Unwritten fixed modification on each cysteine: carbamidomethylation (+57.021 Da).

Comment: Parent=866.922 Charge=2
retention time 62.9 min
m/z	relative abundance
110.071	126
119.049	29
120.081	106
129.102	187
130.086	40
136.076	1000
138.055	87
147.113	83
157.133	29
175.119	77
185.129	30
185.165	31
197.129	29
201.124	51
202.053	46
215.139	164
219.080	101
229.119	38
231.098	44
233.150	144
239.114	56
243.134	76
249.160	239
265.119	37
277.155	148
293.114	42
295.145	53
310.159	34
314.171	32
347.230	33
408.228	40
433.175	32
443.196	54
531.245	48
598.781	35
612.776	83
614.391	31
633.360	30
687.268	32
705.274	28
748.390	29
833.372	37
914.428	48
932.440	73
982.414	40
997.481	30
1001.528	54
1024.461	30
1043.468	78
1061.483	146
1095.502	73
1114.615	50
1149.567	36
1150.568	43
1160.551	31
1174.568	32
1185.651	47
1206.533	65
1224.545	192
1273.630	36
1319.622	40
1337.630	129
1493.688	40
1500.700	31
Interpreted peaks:
233.150: y2
243.134: b2
314.171: b3
705.274: b6
833.372: b7
932.440: b8
1061.483: b9
531.245: b9++
1224.545: b10
612.776: b10++
1337.630: b11
1500.700: b12
443.196: b4-H2O
687.268: b6-H2O
914.428: b8-H2O
997.481: b9-CH4SO
1043.468: b9-H2O
1160.551: b10-CH4SO
1206.533: b10-H2O
1273.630: b11-CH4SO
1319.622: b11-H2O
215.139: a2
157.133: internal LA-CO
185.129: internal LA
201.124: internal VE-CO
219.080: internal AM(ox)
229.119: internal VE
249.160: internal YL-CO
265.119: internal EY-CO
277.155: internal YL
293.114: internal EY
136.076: imm. Y
Suggested sequence: ELAM(ox)EDKVEYLYIT (99%)
Chemical formula: C78H121N15O27S
Share of listed intensity explained: 66%
Cleavages seen: 9 of 13
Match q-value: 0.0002
Measured neutral mass: 1731.829 Da
Termini: one end was not made by the enzyme
Order not shown by the fragments: E1-L2, M4-D6, I13-T14

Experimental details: The proteins underwent trypsin digestion. Which instrument and fragmentation? Orbitrap Exploris 480 and HCD.